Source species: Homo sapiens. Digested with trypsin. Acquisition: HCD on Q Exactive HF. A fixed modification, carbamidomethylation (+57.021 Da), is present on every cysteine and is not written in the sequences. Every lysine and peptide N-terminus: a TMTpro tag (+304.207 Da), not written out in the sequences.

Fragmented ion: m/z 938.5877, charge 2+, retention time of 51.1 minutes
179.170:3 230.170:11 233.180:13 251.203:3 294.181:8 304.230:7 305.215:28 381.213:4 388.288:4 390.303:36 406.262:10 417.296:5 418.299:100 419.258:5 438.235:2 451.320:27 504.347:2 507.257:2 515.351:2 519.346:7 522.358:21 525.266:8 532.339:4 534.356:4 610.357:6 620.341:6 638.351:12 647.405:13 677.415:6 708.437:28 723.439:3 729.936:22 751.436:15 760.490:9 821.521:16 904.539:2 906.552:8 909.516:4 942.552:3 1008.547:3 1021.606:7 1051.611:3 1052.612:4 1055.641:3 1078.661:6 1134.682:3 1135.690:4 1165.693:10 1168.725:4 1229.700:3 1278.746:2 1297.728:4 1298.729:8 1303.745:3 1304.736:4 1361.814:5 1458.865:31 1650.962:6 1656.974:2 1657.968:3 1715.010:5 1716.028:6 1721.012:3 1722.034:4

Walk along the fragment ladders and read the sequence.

For precursor m/z 938.5877 and charge 2+: neutral mass 1875.161 Da.

The y ions, taken from the C-terminus, build up from water plus a proton (19.018):
y1 451.320: +432.302 = K(+304.21)
y2 522.358: +71.038 = A
y3 708.437: +186.079 = W
y4 821.521: +113.084 = L/I
y ion 1078.661: +257.140 = a gap consistent with R + T
y ion 1165.693: +87.032 = S
y ion 1361.814: +196.121 = a gap consistent with P + V
y ion 1458.865: +97.051 = P
Remaining mass between the last y ion and MH+: 417.30 = L/I with the terminal +304.21

b series, N-terminal residue first, counted from a proton (1.007):
b1 418.299: +417.292 = L/I with the terminal +304.21
b2 515.351: +97.052 = P
b ion 942.552: +427.201 = residues not identified by this step
b ion 1055.641: +113.089 = L/I
b ion 1168.725: +113.084 = L/I
Interval from the last b ion to the full peptide (MH+ less H2O): 689.43 = residues not identified by this step

From b 942.552, y 1078.661 and the neutral mass: 144.04 = a gap consistent with G + S

Combined: LP[196.121]S[144.04]LLWAK. These steps give only the mass of each gap. Any L could be I.

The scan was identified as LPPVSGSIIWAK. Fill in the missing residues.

Gap 196.121 -> PV (196.121)
Gap 144.04 -> GS (144.053)
Total: 1875.148 Da calculated, 1875.161 Da from the precursor.

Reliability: 90%
Fragment matches: 294.181 int PPV | 305.215 whole tag | 381.213 int PPVS | 390.303 a1 | 418.299 b1 | 438.235 int PPVSG | 451.320 y1 | 504.347 y2-18 | 515.351 b2 | 522.358 y2 | 525.266 int PPVSGS | 708.437 y3 | 729.936 y11^2 | 821.521 y4 | 942.552 b7 | 1055.641 b8 | 1078.661 y7 | 1165.693 y8 | 1168.725 b9 | 1361.814 y10 | 1458.865 y11